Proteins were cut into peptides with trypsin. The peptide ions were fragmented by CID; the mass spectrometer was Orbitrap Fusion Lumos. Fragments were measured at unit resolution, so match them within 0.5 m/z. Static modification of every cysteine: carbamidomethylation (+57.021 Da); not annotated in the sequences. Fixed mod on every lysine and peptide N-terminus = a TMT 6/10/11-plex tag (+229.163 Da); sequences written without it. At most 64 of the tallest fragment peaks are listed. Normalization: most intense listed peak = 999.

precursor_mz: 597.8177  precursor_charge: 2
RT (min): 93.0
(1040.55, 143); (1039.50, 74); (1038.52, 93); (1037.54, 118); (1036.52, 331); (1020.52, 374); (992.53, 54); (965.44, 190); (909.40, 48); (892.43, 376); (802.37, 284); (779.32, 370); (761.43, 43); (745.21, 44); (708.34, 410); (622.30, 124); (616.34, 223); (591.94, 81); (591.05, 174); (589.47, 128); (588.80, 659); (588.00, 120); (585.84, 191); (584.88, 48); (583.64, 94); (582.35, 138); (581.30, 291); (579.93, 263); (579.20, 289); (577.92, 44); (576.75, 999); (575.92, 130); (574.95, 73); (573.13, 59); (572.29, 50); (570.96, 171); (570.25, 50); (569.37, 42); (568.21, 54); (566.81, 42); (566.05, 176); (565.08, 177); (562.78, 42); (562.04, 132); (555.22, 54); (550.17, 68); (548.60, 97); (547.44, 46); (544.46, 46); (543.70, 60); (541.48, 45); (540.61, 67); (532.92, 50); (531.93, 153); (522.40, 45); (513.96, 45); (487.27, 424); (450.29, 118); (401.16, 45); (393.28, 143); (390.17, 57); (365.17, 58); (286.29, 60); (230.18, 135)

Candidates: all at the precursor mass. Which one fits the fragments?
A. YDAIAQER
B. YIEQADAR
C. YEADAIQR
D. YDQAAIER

Answer: C
Compare the matched b and y ions: 5 for A, 3 for B, 8 for C and 3 for D.

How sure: 98%
Identified fragments:
365.17	a1
393.28	b1
487.27	y4
588.80	prec-H2O++
708.34	b4
761.43	b5-H2O
779.32	b5
802.37	y7
892.43	b6
992.53	a7
1020.52	b7